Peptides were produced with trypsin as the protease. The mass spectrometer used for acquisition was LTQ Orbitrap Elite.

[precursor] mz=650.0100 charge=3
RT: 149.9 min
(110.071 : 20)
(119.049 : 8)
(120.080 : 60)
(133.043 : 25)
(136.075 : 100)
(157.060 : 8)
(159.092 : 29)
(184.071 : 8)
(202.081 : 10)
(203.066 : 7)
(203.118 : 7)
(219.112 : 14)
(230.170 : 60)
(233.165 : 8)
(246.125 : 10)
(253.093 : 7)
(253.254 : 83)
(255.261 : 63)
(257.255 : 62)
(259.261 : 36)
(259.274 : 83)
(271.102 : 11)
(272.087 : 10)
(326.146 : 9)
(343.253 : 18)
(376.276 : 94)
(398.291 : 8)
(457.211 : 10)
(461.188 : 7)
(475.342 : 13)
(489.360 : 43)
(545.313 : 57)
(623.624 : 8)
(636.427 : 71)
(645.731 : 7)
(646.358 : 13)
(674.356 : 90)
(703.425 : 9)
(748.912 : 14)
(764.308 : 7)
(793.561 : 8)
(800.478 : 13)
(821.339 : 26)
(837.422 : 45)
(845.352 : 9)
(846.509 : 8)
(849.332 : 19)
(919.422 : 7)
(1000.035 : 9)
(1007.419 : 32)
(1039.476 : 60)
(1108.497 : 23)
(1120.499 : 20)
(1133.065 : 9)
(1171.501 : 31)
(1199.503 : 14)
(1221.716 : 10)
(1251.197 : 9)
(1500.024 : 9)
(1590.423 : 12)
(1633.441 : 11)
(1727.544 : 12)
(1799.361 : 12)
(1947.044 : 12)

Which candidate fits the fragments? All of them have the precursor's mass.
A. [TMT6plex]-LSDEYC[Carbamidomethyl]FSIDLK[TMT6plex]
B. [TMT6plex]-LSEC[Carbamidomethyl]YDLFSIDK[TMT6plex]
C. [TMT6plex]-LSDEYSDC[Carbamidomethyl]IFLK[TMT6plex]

The peptide is [TMT6plex]-LSDEYSDC[Carbamidomethyl]IFLK[TMT6plex] (C).

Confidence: 99%
Annotated peaks: imm. F (120.080), imm. C(cam) (133.043), imm. Y (136.075), SD internal (203.066), tag ion (230.170), b1 (343.253), y1 (376.276), y2 (489.360), b3 (545.313), y3 (636.427), a4 (646.358), b4 (674.356), b5 (837.422), b7 (1039.476), b8 (1199.503)